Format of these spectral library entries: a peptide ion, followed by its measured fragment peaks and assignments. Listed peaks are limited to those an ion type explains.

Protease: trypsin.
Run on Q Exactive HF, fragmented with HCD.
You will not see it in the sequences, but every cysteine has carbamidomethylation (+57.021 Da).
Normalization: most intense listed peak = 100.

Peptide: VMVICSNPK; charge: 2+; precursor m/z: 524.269
185.165 15 internal VI-CO
203.121 100 a(2)+
213.159 4 internal VI
231.117 76 b(2)+
244.165 19 y(2)+
330.184 7 b(3)+
362.110 4 internal CSN
445.241 14 y(4)+
605.270 47 y(5)+
718.354 67 y(6)+
817.424 77 y(7)+
948.465 19 y(8)+
Certainty: high

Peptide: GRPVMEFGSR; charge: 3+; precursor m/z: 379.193
102.055 11 imm E
104.053 71 imm M
120.081 100 imm F
158.092 12 y(1)-NH3+
175.119 50 y(1)+
197.103 13 b(2)-NH3+
262.151 16 y(2)+
302.145 10 y(3)-NH3+
319.173 95 y(3)+
382.255 18 a(4)+
410.250 80 b(4)+
466.241 81 y(4)+
513.294 13 a(5)+
541.289 40 b(5)+
577.272 13 y(5)-H2O+
595.284 50 y(5)+
670.333 38 b(6)+
Certainty: high

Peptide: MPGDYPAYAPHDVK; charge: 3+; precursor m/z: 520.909
104.053 37 imm M
129.102 51 y(1)-H2O+
130.087 16 y(1)-NH3+
136.076 100 imm Y
147.113 30 y(1)+
246.181 35 y(2)+
270.110 33 internal PGD
298.165 16 y(5)++
350.146 31 internal PHD
361.209 9 y(3)+
433.171 28 internal PGDY
498.269 8 y(4)+
499.263 16 y(9)++
564.210 28 b(5)+
595.320 78 y(5)+
601.260 16 internal PGDYPA
666.362 21 y(6)+
732.308 20 b(7)+
829.422 25 y(7)+
997.517 24 y(9)+
Certainty: high

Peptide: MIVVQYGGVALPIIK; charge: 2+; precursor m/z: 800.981
101.071 17 imm Q
147.113 14 y(1)+
217.137 55 a(2)+
228.134 19 internal VQ
245.132 100 b(2)+
260.197 11 y(2)+
292.131 14 internal QY
344.200 80 b(3)+
470.337 86 y(4)+
810.554 12 y(8)+
867.561 27 y(9)+
1030.636 25 y(10)+
1158.680 15 y(11)+
Certainty: high

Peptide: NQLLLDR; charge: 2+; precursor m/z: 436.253
175.119 38 y(1)+
215.115 19 a(2)+
226.082 33 b(2)-NH3+
243.109 50 b(2)+
290.147 18 y(2)+
339.164 9 b(3)-NH3+
356.191 14 b(3)+
370.227 10 y(6)-H2O++
403.230 50 y(3)+
516.314 93 y(4)+
629.397 100 y(5)+
740.425 5 y(6)-NH3+
Certainty: high